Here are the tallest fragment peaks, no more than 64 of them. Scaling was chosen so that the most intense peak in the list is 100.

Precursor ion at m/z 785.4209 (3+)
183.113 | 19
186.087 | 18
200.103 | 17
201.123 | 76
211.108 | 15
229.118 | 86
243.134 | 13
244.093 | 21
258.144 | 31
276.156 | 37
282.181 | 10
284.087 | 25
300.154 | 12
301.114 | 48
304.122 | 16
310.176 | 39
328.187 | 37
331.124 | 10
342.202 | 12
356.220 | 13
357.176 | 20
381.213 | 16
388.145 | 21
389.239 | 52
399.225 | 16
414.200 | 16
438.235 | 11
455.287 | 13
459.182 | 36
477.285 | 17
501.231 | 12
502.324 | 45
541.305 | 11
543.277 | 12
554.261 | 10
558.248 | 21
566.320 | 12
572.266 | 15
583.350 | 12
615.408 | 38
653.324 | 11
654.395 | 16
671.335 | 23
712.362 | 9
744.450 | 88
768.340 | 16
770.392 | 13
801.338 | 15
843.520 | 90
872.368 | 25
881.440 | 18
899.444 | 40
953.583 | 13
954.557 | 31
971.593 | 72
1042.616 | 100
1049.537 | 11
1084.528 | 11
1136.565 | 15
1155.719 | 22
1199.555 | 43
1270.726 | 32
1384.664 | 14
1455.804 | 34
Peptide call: EVVAGSQDIGQDLAQVELLIEK
Probability: 0.99
Formula: C102H172N26O37; Precursor error: +1.4 ppm; Matched intensity: 74%; Cleavages seen: 15 of 21
Annotation:
m/z 186.087: GQ internal
m/z 200.103: AQ internal
m/z 201.123: a2
m/z 211.108: b2-H2O
m/z 229.118: b2
m/z 243.134: EL internal
m/z 244.093: QD internal
m/z 258.144: y2-H2O
m/z 276.156: y2
m/z 300.154: DLA internal
m/z 301.114: GQD internal
m/z 310.176: b3-H2O
m/z 328.187: b3
m/z 331.124: SQD internal
m/z 342.202: VEL internal
m/z 356.220: ELL internal
m/z 357.176: QDI internal
m/z 381.213: b4-H2O
m/z 388.145: GSQD internal
m/z 389.239: y3
m/z 399.225: b4
m/z 414.200: QDIG internal
m/z 438.235: b5-H2O
m/z 455.287: VELL internal
m/z 477.285: y8-H2O++
m/z 502.324: y4
m/z 543.277: b6
m/z 615.408: y5
m/z 653.324: b7-H2O
m/z 671.335: b7
m/z 744.450: y6
m/z 843.520: y7
m/z 881.440: b9-H2O
m/z 899.444: b9
m/z 954.557: y8-NH3
m/z 1042.616: y9
m/z 1084.528: b11
m/z 1199.555: b12
m/z 1270.726: y11
m/z 1455.804: y13

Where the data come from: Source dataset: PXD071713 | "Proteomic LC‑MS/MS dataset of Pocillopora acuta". The biological source of the sample is Pocillopora acuta. Enzyme: trypsin. Run on Q Exactive HF, fragmented with HCD.